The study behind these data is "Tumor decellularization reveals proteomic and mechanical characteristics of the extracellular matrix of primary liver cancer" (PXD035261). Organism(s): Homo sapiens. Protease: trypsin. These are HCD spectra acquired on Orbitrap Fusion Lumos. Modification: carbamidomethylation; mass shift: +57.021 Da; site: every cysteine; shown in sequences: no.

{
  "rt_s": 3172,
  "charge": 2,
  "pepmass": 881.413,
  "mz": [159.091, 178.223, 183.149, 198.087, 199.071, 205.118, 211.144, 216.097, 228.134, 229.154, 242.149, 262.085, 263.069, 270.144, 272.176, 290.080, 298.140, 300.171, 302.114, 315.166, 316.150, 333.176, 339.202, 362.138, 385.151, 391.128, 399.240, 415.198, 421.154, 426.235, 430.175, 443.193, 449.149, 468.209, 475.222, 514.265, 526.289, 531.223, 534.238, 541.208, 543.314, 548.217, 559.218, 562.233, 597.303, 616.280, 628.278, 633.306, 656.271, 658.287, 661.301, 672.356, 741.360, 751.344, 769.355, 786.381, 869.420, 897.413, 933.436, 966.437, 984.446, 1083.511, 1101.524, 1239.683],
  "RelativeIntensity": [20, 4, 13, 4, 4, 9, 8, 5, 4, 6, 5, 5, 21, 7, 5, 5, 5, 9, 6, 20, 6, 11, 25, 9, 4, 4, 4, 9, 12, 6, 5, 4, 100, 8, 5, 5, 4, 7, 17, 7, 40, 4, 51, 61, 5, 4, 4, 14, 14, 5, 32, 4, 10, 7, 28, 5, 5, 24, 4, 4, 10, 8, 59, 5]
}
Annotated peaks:
205.118: y(2) +SV
333.176: y(3) +Q
543.314: y(5) +PI
672.356: y(6) +E
933.436: y(8) +TC
1101.524: y(10) +PA
263.069: b(2) +M[+15.9949]D
449.149: b(3) +W
562.233: b(4) +L
661.301: b(5) +V
315.166: y(3)-H2O
316.150: y(3)-NH3
526.289: y(5)-NH3
1083.511: y(10)-H2O
199.071: b(2)-CH4SO
385.151: b(3)-CH4SO
597.303: b(5)-CH4SO
421.154: a(3)
534.238: a(4)
633.306: a(5)
183.149: internal PI-CO
198.087: internal QS-H2O
211.144: internal PI
216.097: internal QS
242.149: internal IQ
262.085: internal TC
270.144: internal PAT
272.176: internal WL-CO
290.080: internal CE
300.171: internal WL
302.114: internal DW
339.202: internal PIQ
391.128: internal TCE
399.240: internal WLV
415.198: internal DWL
426.235: internal PIQS
430.175: internal PATC
514.265: internal DWLV
559.218: internal PATCE
656.271: internal PATCEP
159.091: immonium W
Best match: M[+15.9949]DWLVPATCEPIQSV (prob. 95%)
Mods: oxidation on M1; Bonds covered: 9 of 14; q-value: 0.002; Species: Homo sapiens; Specificity: one end was not made by the enzyme